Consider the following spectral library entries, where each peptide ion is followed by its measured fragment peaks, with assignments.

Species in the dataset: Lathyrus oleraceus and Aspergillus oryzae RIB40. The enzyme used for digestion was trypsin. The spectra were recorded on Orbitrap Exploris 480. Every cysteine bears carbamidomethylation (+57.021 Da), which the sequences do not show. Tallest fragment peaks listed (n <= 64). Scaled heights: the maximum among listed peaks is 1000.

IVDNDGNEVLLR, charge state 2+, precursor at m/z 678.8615
185.17; 1000 a2+
1144.56; 826 y10+
213.16; 497 b2+
800.47; 338 y7+
1029.54; 233 y9+
915.49; 171 y8+
175.12; 165 y1+
1243.62; 135 y11+
286.14; 131
401.29; 126 y3+
1001.56; 115
500.36; 110 y4+
1128.55; 104 y10-NH3+ isotope
1127.55; 91 y10-NH3+
629.40; 88 y5+
670.84; 87
288.20; 83 y2+
159.09; 62
215.10; 61 int(VD)
328.19; 60 b3+
399.23; 56
152.06; 56
1126.57; 55
345.21; 55
484.28; 54
478.79; 52
Assignment confidence: 99%

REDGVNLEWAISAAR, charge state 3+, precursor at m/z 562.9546
159.09; 1000 immonium W
671.32; 823 b6+
774.43; 799 y7+
913.43; 753 b8+
588.35; 728 y6+
517.31; 626 y5+
404.22; 430 y4+
784.40; 246 b7+
130.07; 201
120.08; 196
756.41; 189 y7-H2O+
557.27; 181 b5+
885.45; 178 y8-H2O+
458.20; 163 b4+
175.12; 147 y1+
379.20; 124 y7-NH3++
1138.29; 106
903.47; 100 y8+
258.12; 98
230.13; 96
475.00; 94
149.05; 92
1036.25; 92
626.29; 88
228.14; 83
226.33; 74
235.77; 71
160.10; 68
Assignment confidence: 99%

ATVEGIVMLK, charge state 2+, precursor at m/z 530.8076
789.45; 1000 y7+
660.41; 699 y6+
888.53; 643 y8+
173.09; 605 b2+
145.10; 544 a2+
391.24; 462 y3+
254.15; 453 b3-H2O+
201.12; 408 int(TV)
173.13; 394 int(TV-CO)
235.11; 342
147.11; 321 y1+
229.12; 303 int(VE)
130.09; 240 y1-NH3+
129.10; 228 y1-H2O+
120.08; 206
270.18; 191 int(GIV)
260.20; 175 y2+
378.85; 130
299.38; 128
Assignment confidence: 99%

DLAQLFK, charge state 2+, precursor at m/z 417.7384
201.12; 1000 a2+
606.36; 535 y5+
294.18; 164 y2+
200.10; 151 int(AQ)
229.12; 141 b2+
313.19; 123 int(LAQ)
147.11; 102 y1+
407.27; 99 y3+
535.33; 74 y4+
136.08; 72
518.30; 71 y4-NH3+
183.11; 56
129.10; 53 y1-H2O+
130.09; 52 y1-NH3+
141.10; 41
623.32; 40
182.08; 40
165.05; 30
156.10; 30
279.10; 30
185.17; 30
442.16; 28
517.31; 24 y4-H2O+
120.08; 24 immonium F
184.10; 21
276.17; 19 y2-H2O+
729.43; 18
233.16; 17
399.22; 16
432.26; 16
300.16; 16 b3+
589.34; 16 y5-NH3+
460.26; 14 int(AQLF)
428.22; 14 b4+
251.10; 14
242.15; 14 int(QL)
400.23; 13
183.08; 12
265.12; 11
524.25; 11
138.09; 11
346.98; 11
185.13; 11 int(LA)
389.22; 10 int(QLF)
Assignment confidence: 99%

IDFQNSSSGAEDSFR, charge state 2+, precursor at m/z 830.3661
1156.49; 1000 y11+
1042.44; 698 y10+
955.41; 668 y9+
120.08; 651 immonium F
868.38; 548 y8+
781.35; 475 y7+
276.13; 328 int(FQ)
229.12; 309 b2+
409.22; 238 y3+
1284.54; 209 y12+
1139.46; 200 y11-NH3+
1267.53; 191 y12-NH3+
165.10; 168
653.29; 160 y5+
633.77; 137 y12-H2O++
524.25; 136 y4+
724.33; 118 y6+
235.11; 118 int(SF)
393.21; 112
634.27; 102 y12-NH3++
391.16; 101 int(DFQ)
376.19; 96 b3+
1546.64; 90 y14+
175.12; 86 y1+
707.79; 85 y13-NH3++
243.11; 78 int(QN)
1138.49; 74 y11-H2O+
201.12; 72 a2+
263.10; 71 int(DF)
390.18; 68 int(FQN)
1431.63; 68 y13+
504.25; 67 b4+
698.79; 62
1024.44; 54 y10-H2O+
1557.61; 52
322.19; 50 y2+
642.78; 49 y12++
618.29; 47 b5+
183.11; 40
708.30; 39
259.11; 39
373.15; 39
601.27; 39 b5-NH3+
375.20; 39
625.26; 38
1529.61; 37 y14-NH3+
573.27; 37
1432.60; 37
460.18; 36
937.41; 36 y9-H2O+
313.12; 34
1250.49; 33
821.86; 31 precursor-NH3++
1266.53; 28 y12-H2O+
128.49; 28
919.39; 28
850.37; 28 y8-H2O+
716.31; 27 y13++
1006.42; 26
128.50; 26
812.86; 26
505.20; 25 int(DFQN)
1295.52; 25
1121.45; 25
Assignment confidence: 99%

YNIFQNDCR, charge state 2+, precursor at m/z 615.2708
136.08; 1000 immonium Y
120.08; 665 immonium F
839.35; 556 y6+
278.11; 472 b2+
698.82; 268
692.28; 248 y5+
952.43; 208 y7+
742.39; 198
335.15; 151 y2+
233.09; 145
147.11; 144
129.10; 126
266.16; 123
188.07; 113
643.32; 112
772.36; 111
698.32; 107
261.09; 104 b2-NH3+
1013.42; 99
841.46; 97
913.51; 96
953.45; 95
564.22; 94 y4+
205.10; 91
284.17; 89
714.40; 89
935.41; 80 y7-NH3+
644.33; 78
771.85; 77
597.26; 73
592.77; 73
689.81; 72
133.04; 70 immonium C(cam)
1088.53; 70
592.27; 68
159.09; 67
357.70; 65
300.32; 65
191.12; 65
493.26; 64
715.40; 62
548.27; 61
213.12; 60
215.00; 60
Assignment confidence: 99%